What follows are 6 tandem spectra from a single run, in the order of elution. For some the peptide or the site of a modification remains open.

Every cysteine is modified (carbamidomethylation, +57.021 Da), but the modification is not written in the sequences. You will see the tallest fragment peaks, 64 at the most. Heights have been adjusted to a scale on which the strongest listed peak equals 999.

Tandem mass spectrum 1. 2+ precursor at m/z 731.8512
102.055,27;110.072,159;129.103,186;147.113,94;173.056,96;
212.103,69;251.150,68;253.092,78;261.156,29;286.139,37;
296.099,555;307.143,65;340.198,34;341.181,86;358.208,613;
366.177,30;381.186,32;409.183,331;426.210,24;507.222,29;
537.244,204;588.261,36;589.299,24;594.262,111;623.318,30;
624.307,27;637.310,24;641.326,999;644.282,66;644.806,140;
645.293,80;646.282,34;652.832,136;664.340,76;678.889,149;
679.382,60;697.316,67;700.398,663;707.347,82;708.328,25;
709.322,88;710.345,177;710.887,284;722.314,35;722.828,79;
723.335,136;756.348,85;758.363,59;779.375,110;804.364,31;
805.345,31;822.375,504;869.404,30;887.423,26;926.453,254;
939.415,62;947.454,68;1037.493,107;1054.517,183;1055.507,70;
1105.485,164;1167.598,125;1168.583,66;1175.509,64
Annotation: y1 at 147.113, y2 at 261.156, y3 at 358.208, y6 at 641.326, y7 at 756.348, y9 at 926.453, y10 at 1054.517, y11 at 1167.598, y12++ at 652.832, b2 at 296.099, b3 at 409.183, b4 at 537.244, b5 at 594.262, b6 at 707.347, b7 at 822.375, b10 at 1105.485, y1-H2O at 129.103, y3-H2O at 340.198, y3-NH3 at 341.181, y6-H2O at 623.318, y10-NH3 at 1037.493, b7-H2O at 804.364, b7-NH3 at 805.345, a3 at 381.186, precursor-NH3++ at 723.335, internal-PN at 212.103, internal-HL at 251.150, internal-GLD at 286.139, imm. E at 102.055, imm. H at 110.072
Proposed peptides:
#1 [+43.0058]-DHLQGLDPGEPNK, probability 99%
Elemental formula: C61H95N19O23; Calculated monoisotopic mass: 1461.6848 Da; Error: +2.1 ppm

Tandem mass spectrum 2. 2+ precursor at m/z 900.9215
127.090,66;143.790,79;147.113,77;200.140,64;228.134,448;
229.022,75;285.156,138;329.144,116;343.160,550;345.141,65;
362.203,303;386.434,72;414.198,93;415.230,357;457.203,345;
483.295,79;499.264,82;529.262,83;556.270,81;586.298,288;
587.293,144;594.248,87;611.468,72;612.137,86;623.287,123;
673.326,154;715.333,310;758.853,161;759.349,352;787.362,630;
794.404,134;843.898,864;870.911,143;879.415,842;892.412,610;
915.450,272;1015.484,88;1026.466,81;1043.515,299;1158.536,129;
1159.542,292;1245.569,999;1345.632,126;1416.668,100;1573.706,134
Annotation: y1 at 147.113, y3 at 362.203, y4 at 499.264, y5 at 586.298, y6 at 715.333, y8 at 915.450, y9 at 1043.515, y10 at 1158.536, y11 at 1245.569, y11++ at 623.287, y14++ at 758.853, y15 at 1573.706, y15++ at 787.362, y16++ at 843.898, b2 at 228.134, b3 at 285.156, b5 at 457.203, b6 at 556.270, a2 at 200.140, precursor-NH3++ at 892.412, internal-GGDV at 329.144, internal-LGGD at 343.160
Proposed peptides:
#1 [+43.0058]-ALGGDVSDQSLESHSQK, probability 99%
Elemental formula: C72H117N23O31; Calculated monoisotopic mass: 1799.8286 Da; Error: -0.1 ppm

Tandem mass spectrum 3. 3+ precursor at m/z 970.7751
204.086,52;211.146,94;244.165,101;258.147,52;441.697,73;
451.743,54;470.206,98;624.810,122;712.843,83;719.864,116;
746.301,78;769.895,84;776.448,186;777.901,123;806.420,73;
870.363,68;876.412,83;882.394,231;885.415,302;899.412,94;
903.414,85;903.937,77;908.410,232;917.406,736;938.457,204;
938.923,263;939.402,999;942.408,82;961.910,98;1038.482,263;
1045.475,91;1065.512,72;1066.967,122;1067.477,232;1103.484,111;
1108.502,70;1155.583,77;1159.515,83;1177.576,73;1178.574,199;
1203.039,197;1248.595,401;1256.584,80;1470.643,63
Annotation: y2 at 244.165, y7 at 882.394, y7++ at 441.697, y8 at 939.402, y8++ at 470.206, y9 at 1038.482, y11 at 1248.595, y11++ at 624.810, y19++ at 1045.475, y21++ at 1159.515, y22++ at 1203.039, b3 at 258.147, y17-H2O++ at 942.408, b14-H2O at 1470.643
Proposed peptides:
#1 LGSTFSLDTSMSM[+15.9949]NSSPLVGPECDHPK, probability 50%
#2 LGSTFSLDTSM[+15.9949]SMNSSPLVGPECDHPK, probability 40%

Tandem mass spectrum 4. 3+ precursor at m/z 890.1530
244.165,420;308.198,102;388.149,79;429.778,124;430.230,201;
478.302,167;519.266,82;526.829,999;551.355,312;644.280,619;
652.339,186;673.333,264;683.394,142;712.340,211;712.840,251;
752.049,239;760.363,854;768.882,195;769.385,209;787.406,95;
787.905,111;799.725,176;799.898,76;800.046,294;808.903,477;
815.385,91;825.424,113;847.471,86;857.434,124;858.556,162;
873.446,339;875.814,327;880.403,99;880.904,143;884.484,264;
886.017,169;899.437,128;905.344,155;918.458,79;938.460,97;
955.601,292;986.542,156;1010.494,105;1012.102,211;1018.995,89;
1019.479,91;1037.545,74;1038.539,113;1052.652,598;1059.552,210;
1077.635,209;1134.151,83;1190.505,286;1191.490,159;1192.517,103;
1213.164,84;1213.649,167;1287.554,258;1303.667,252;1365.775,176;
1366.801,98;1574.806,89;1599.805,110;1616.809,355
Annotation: y2 at 244.165, y5 at 551.355, y8 at 858.556, y8++ at 429.778, y9 at 955.601, y9++ at 478.302, y10 at 1052.652, y10++ at 526.829, y13 at 1365.775, y13++ at 683.394, y19++ at 1012.102, b8 at 899.437, b12 at 1303.667, b12++ at 652.339, b15 at 1616.809, b15++ at 808.903, b16++ at 857.434, b20++ at 1059.552, b23++ at 1213.164, b15-H2O++ at 799.898, precursor-NH3+++ at 884.484, internal-PPL at 308.198, internal-GNTD at 388.149
Proposed peptides:
#1 [+43.0058]-SGNTDKPRPPPLPSEPPPPLPPLPK, probability 90%
Elemental formula: C122H194N32O35; Calculated monoisotopic mass: 2667.4384 Da; Error: -0.5 ppm

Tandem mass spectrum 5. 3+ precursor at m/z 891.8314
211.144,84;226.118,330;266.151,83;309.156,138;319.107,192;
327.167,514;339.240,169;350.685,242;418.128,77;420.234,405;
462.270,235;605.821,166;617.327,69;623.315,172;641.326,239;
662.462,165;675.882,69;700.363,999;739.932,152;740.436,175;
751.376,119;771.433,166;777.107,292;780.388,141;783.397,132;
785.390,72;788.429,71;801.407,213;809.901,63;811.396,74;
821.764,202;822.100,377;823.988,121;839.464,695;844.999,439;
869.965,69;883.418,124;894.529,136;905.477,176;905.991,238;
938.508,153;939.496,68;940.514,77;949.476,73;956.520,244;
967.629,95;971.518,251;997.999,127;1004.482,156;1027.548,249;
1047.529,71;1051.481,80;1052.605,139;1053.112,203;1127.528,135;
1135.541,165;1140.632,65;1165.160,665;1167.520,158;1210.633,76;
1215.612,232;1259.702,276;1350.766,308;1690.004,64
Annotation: y8 at 839.464, y8++ at 420.234, y9 at 940.514, y10 at 1027.548, y11 at 1140.632, y13 at 1350.766, y13++ at 675.882, y14++ at 739.932, y16++ at 844.999, y17++ at 894.529, y20++ at 1052.605, y22++ at 1165.160, y22+++ at 777.107, b7 at 785.390, b15++ at 823.988, b2-H2O at 226.118, b3-H2O at 327.167, internal-PIK at 339.240, internal-PQTNTV at 641.326, internal-PIKPLI at 662.462, y14++ isotope at 740.436, y20++ isotope at 1053.112
Proposed peptides:
#1 [+43.0058]-ISTPQTNTVPIKPLISTPPVSSQPK, probability 90%
Elemental formula: C119H201N31O38; Calculated monoisotopic mass: 2672.4749 Da; Error: -0.9 ppm

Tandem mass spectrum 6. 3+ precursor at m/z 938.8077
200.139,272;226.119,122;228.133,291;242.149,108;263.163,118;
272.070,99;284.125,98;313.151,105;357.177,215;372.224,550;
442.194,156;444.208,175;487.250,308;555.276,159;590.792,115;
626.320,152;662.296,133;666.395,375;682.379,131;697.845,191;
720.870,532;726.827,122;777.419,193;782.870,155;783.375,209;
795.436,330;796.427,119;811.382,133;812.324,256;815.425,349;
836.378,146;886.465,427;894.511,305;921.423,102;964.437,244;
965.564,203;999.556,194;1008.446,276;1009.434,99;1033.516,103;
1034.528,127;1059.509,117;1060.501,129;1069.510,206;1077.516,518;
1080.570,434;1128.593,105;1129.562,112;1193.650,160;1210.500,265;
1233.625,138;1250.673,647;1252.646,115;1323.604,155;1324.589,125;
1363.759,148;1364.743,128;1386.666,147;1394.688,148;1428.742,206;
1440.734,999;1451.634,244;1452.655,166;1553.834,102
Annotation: y6 at 666.395, y7 at 795.436, y8 at 894.511, y10 at 1080.570, y11 at 1193.650, y12 at 1250.673, y13 at 1363.759, y13++ at 682.379, b2 at 272.070, b7 at 812.324, b9 at 1008.446, b11 at 1210.500, b12 at 1323.604, b12++ at 662.296, b13 at 1451.634, b14++ at 782.870, b15++ at 811.382, y7-H2O at 777.419, internal-PGE at 284.125, internal-DLQ at 357.177, internal-GEKE at 444.208, b14++ isotope at 783.375
Proposed peptides:
#1 [-17.0265]-QCPGEKEPVSDLQLGLDAVEPTALHK, probability 90%
Elemental formula: C122H196N32O42S; Calculated monoisotopic mass: 2813.3906 Da; Error: +3.8 ppm

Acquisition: The origin of the sample is Homo sapiens. Conditions of this sample: strain: U2OS; extract: His10-SUMO-2 conjugate purification (denaturing). Digestion: trypsin. Ions fragmented via HCD.